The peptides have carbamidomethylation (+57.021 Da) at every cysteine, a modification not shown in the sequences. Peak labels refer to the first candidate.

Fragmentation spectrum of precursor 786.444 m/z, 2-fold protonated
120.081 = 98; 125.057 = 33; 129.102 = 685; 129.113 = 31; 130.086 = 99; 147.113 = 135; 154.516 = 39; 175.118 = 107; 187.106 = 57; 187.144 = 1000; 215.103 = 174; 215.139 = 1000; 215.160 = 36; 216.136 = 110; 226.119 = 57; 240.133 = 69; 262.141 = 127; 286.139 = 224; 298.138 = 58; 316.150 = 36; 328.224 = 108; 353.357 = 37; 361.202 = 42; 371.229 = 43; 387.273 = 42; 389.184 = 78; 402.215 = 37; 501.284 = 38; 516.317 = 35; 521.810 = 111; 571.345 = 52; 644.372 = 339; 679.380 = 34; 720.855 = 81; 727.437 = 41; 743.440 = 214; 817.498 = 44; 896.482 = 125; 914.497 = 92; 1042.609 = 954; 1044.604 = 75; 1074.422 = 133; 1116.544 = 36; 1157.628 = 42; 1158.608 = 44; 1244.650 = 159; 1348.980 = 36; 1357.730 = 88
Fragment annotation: 215.139 is b2, 187.144 is a2, 1042.609 is y9, 129.102 is y1-H2O, 215.103 is int VD, 1244.650 is y11, 147.113 is y1, 262.141 is y2, 521.810 is y9 2+, 328.224 is b3, 130.086 is y1-NH3, 120.081 is F immonium, 1357.730 is y12, 298.138 is int LSD-H2O, 187.106 is int VD-CO, 571.345 is y5, 1157.628 is y10, 361.202 is y3, 727.437 is y6, 501.284 is b9 2+, 316.150 is int LSD, 679.380 is y12 2+, 129.113 is R immonium
Candidate sequences:
  TLLSDPAFRPLVDK (prob. 99%)
Modifications: none; Chemical formula: C72H118N18O21; Calculated mass: 1570.8719 Da; Backbone bonds with an ion: 9 of 13; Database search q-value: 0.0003; Protein: L-ascorbate peroxidase (LOC100838967, I1GQU0); Organism: Brachypodium distachyon; Precursor neutral mass: 1570.873 Da; Order taken from the database: T1-L2, P6-F8, P10-L11

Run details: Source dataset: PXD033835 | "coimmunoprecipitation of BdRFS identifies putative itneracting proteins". Taxonomy: Brachypodium distachyon. The sample: material: leaf; health: healthy; extract: co-immunoprecipitation eluate, in-gel trypsin digest. Enzyme used for proteolysis: trypsin. The instrument used was Q Exactive HF. Note that fragments of known charge are reported as if singly charged.